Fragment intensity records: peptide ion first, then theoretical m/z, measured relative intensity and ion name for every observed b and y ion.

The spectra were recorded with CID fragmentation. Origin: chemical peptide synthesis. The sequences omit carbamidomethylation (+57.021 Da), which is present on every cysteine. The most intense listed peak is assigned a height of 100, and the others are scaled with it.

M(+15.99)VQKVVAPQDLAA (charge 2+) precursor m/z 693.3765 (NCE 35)
274.1761[1.00] y3;
375.1697[2.00] b3;
389.2031[2.00] y4;
503.2646[3.00] b4;
517.2617[1.00] y5;
556.7921[9.00] b10++;
570.3246[3.00] y11++;
602.3331[9.00] b5;
613.3341[41.99] b11++;
614.3144[64.99] y6;
619.8588[6.00] y12++;
648.8527[100.00] b12++;
685.3515[27.00] y7;
701.4014[27.00] b6;
772.4386[73.00] b7;
784.4199[5.00] y8;
883.4883[2.00] y9;
997.5499[3.00] b9;
1011.5833[2.00] y10;
1112.5769[2.00] b10;
1139.6418[3.00] y11

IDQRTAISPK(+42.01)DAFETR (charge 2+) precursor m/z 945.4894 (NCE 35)
276.1666[3.00] y2;
513.2780[1.00] b4;
623.3148[27.00] y5;
767.4046[1.00] y13++;
798.4468[2.00] b7;
831.4339[100.00] y14++;
885.4789[3.00] b8;
1005.5000[4.00] y8;
1092.5320[6.00] y9;
1205.6161[2.00] y10;
1267.6641[21.00] b11;
1276.6532[3.00] y11;
1377.7009[4.00] y12;
1614.8123[6.00] b14

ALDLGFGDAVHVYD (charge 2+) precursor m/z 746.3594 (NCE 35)
297.1081[12.00] y2;
300.1554[23.00] b3;
396.1765[3.00] y3;
413.2395[12.00] b4;
470.2609[14.00] b5;
533.2354[38.99] y4;
540.2433[5.00] y10++;
548.7747[7.00] b11++;
596.7853[7.00] y11++;
598.3090[23.00] b12++;
617.3293[37.99] b6;
632.3038[16.00] y5;
654.2988[17.00] y12++;
674.3508[12.00] b7;
679.8406[100.00] b13++;
703.3409[21.00] y6;
710.8408[5.00] y13++;
789.3777[11.00] b8;
818.3679[16.00] y7;
860.4149[12.00] b9;
875.3893[85.01] y8;
959.4833[35.01] b10;
1022.4578[47.00] y9;
1079.4792[85.99] y10;
1096.5422[14.00] b11;
1192.5634[14.00] y11;
1195.6106[38.99] b12;
1307.5902[15.00] y12

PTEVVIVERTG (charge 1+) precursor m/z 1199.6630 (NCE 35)
427.2187[23.00] b4;
462.2307[1.00] y4;
526.2871[35.01] b5;
561.2991[4.00] y5;
639.3712[36.01] b6;
674.3832[6.00] y6;
738.4396[9.00] b7;
773.4516[1.00] y7;
867.4822[11.00] b8;
872.5200[100.00] y8;
1001.5626[14.00] y9;
1023.5833[72.02] b9;
1102.6102[9.00] y10;
1124.6310[27.00] b10

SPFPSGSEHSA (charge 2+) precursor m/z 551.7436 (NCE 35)
177.0870[2.00] y2;
185.0921[6.00] b2;
314.1459[7.00] y3;
332.1605[33.01] b3;
386.1670[11.00] y8++;
429.2133[2.00] b4;
443.1885[2.00] y4;
459.7012[85.99] y9++;
463.7038[12.00] b9++;
507.2198[30.00] b10++;
508.2276[18.01] y10++;
516.2453[10.00] b5;
530.2205[7.00] y5;
587.2420[4.00] y6;
674.2740[11.00] y7;
771.3268[100.00] y8;
789.3414[2.00] b8;
918.3952[12.00] y9;
926.4003[4.00] b9

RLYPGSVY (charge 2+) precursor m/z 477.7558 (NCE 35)
182.0812[37.99] y1;
270.1924[3.00] b2;
281.1496[7.00] y2;
337.6847[2.00] b6++;
368.1816[2.00] y3;
387.2189[13.00] b7++;
425.2031[1.00] y4;
433.2558[39.99] b3;
522.2559[37.01] y5;
587.3300[2.00] b5;
674.3621[15.00] b6;
685.3192[2.00] y6;
773.4304[100.00] b7

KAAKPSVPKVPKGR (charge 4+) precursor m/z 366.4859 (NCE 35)
200.1394[3.00] b2;
228.1464[2.00] b7+++;
229.1477[32.01] y4++;
232.1404[4.00] y2;
261.1729[5.00] y7+++;
271.1765[3.00] b3;
278.6819[11.00] y5++;
294.1957[2.00] y8+++;
303.1956[4.00] b9+++;
336.2184[8.00] b10+++;
341.7159[5.00] b7++;
342.7294[5.00] y6++;
355.5573[27.00] y10+++;
360.2354[30.00] y3;
390.2423[5.00] b8++;
391.2558[38.99] y7++;
398.2557[11.00] y11+++;
399.2714[4.00] b4;
411.2677[3.00] b12+++;
421.9347[9.00] y12+++;
430.2748[2.00] b13+++;
440.7900[17.00] y8++;
445.6137[100.00] y13+++;
454.2898[10.00] b9++;
457.2881[34.01] y4;
484.3060[12.00] y9++;
496.3242[3.00] b5;
503.8240[8.00] b10++;
532.8324[25.00] y10++;
552.3504[1.00] b11++;
556.3566[4.00] y5;
596.8799[2.00] y11++;
781.5043[1.00] y7

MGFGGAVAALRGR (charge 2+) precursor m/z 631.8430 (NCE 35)
189.0692[10.00] b2;
232.1404[39.99] y2;
322.2036[7.50] y6++;
336.1376[27.49] b3;
371.7378[79.98] y7++;
388.2415[25.00] y3;
393.1591[10.00] b4;
407.2563[20.00] y8++;
435.7670[25.00] y9++;
450.1806[12.50] b5;
464.2778[54.98] y10++;
501.3256[62.50] y4;
516.2764[25.00] b11++;
521.2177[37.50] b6;
537.8120[70.02] y11++;
544.7871[32.50] b12++;
566.3227[100.00] y12++;
572.3627[62.50] y5;
620.2861[42.50] b7;
643.3998[70.02] y6;
691.3232[12.50] b8;
742.4683[47.51] y7;
762.3604[15.00] b9;
813.5054[22.50] y8;
870.5268[17.50] y9;
875.4444[7.50] b10;
927.5483[27.49] y10;
1031.5455[54.98] b11;
1074.6167[5.00] y11;
1088.5670[50.00] b12;
1131.6382[2.50] y12

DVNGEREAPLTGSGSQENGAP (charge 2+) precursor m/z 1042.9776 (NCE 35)
759.3268[1.00] y8;
800.3533[3.00] b7;
846.3588[1.00] y9;
864.3952[3.00] b17++;
871.3904[29.00] b8;
903.3802[8.00] y10;
921.4166[8.00] b18++;
935.9299[5.00] y19++;
949.9274[4.00] b19++;
968.4432[10.00] b9;
985.4641[100.00] y20++;
1004.4279[8.00] y11;
1081.5272[11.00] b10;
1182.5750[8.00] b11;
1214.5648[16.00] y13;
1239.5964[2.00] b12;
1285.6019[3.00] y14;
1326.6284[4.00] b13;
1383.6499[2.00] b14;
1570.7456[1.00] y16;
1598.7405[2.00] b16;
1727.7831[2.00] b17

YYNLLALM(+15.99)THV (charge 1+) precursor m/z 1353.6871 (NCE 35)
503.2282[9.00] y4;
554.2609[1.00] b4;
616.3123[16.00] y5;
667.3450[3.00] b5;
687.3494[33.01] y6;
738.3821[10.00] b6;
800.4335[17.00] y7;
851.4662[21.00] b7;
913.5176[9.00] y8;
998.5016[15.00] b8;
1027.5604[21.00] y9;
1099.5492[14.00] b9;
1190.6238[25.00] y10;
1236.6082[100.00] b10